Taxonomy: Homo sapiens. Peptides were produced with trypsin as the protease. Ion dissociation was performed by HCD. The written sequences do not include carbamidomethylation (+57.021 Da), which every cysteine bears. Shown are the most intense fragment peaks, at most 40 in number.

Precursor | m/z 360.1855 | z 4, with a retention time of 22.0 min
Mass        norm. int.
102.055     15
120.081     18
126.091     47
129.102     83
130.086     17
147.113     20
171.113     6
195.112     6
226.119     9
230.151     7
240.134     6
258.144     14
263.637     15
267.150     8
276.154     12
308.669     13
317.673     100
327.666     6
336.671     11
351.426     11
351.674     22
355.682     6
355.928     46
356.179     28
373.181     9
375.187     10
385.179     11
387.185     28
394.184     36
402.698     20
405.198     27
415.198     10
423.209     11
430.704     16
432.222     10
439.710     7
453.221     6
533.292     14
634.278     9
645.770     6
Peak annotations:
- Imm-E, 102.055
- Imm-F, 120.081
- y1-H2O, 129.102
- y1-NH3, 130.086
- y1, 147.113
- b1, 171.113
- int. TK, 230.151
- y2-H2O, 258.144
- y4(2+), 267.150
- y2, 276.154
- y5-H2O(2+), 308.669
- y5(2+), 317.673
- b5-NH3(2+), 336.671
- p-H2O(4+), 355.682
- p-NH3(4+), 355.928
- p-NH3(4+) 13C, 356.179
- y6(2+), 375.187
- y3-H2O, 387.185
- b6-NH3(2+), 394.184
- b6(2+), 402.698
- y3, 405.198
- b3-NH3, 415.198
- y10(3+), 423.209
- y7-H2O(2+), 430.704
- b3, 432.222
- y7(2+), 439.710
- b7(2+), 453.221
- y4, 533.292
Best match: [Acetyl]-KFNKEDTKEEK (99%)
Mods: acetylation on the N-terminus
Formula: C62H100N16O23
Monoisotopic mass: 1436.7147 Da
Error: -1.3 ppm
Matched intensity: 79%
Bond coverage: 9 of 10
Organism: Homo sapiens
Measured neutral mass: 1436.713 Da